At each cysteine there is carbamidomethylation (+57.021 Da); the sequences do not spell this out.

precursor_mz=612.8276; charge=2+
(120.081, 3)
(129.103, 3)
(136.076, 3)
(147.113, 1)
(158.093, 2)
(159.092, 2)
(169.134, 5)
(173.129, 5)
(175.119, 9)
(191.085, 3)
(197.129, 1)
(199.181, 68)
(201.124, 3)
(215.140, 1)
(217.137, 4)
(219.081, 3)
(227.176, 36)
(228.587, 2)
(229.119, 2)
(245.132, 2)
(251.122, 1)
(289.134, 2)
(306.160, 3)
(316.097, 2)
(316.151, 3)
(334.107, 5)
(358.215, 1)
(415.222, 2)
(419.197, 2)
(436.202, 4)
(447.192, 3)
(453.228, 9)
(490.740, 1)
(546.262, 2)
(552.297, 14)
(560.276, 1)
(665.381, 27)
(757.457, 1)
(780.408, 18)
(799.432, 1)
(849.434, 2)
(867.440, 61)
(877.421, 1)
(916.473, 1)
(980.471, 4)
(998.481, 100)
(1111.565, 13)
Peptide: LLMSDIVFMR
Probability correct: 99%
Also possible: nothing close
Modifications: none | Elemental formula: C55H93N13O14S2 | Calculated mass: 1223.6406 Da | Precursor error: +0.0 ppm | Cleavages seen: 9 of 9 | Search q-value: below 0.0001 | Source protein: Ribosome biogenesis protein BMS1 homolog (BMS1, Q14692) | Protein's organism: Homo sapiens
Marked peaks: 998.48 -> y8, 199.18 -> a2, 867.44 -> y7, 227.18 -> b2, 665.38 -> y5, 780.41 -> y6, 552.30 -> y4, 1111.57 -> y9, 453.23 -> y3, 175.12 -> y1, 334.11 -> internal MSD, 980.47 -> y8-H2O, 217.14 -> internal LM-CO, 436.20 -> y3-NH3, 219.08 -> internal MS, 120.08 -> immonium F, 201.12 -> internal DI-CO, 447.19 -> internal LMSD, 191.09 -> internal MS-CO, 316.15 -> internal SDI, 306.16 -> y2, 289.13 -> y2-NH3, 316.10 -> internal MSD-H2O, 849.43 -> y7-H2O, 229.12 -> internal DI, 415.22 -> internal SDIV, 245.13 -> internal LM, 158.09 -> y1-NH3, 560.28 -> b5, 358.22 -> b3, 490.74 -> y8-H2O++

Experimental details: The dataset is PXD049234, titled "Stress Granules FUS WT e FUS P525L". organism=Homo sapiens. Conditions of this sample: material: stress granule immunoprecipitate; genotype: FUS wild type; treatment: anti-GFP pull-down (GFP-G3BP1); stress: sodium arsenite 0.5 mM. Digestion enzyme: trypsin. MS instrument: Orbitrap Exploris 480 | fragmentation: HCD.